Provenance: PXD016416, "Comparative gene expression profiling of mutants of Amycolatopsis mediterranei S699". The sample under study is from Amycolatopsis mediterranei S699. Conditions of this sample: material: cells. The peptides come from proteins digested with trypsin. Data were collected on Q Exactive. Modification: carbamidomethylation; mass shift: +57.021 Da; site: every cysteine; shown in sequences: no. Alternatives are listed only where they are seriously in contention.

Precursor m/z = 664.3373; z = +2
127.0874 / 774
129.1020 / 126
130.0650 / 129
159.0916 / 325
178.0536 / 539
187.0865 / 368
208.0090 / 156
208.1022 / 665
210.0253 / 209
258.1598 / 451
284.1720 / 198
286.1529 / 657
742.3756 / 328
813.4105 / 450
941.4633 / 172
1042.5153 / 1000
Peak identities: y2 +HK = 284.1720, y6 = 742.3756, y7 +A = 813.4105, y8 +Q = 941.4633, y9 +T = 1042.5153, b2 +VW = 286.1529, y1-H2O = 129.1020, a2 = 258.1598, immonium W = 159.0916
Likeliest peptide: VWTQATEEVHK 99%
Modified residues: none
Chemical formula: C59H90N16O19
Theoretical neutral mass: 1326.6568 Da
Precursor error: +2.4 ppm
Share of listed intensity explained: 57%
Bond coverage: 5 of 10
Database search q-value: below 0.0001
Neutral mass: 1326.660 Da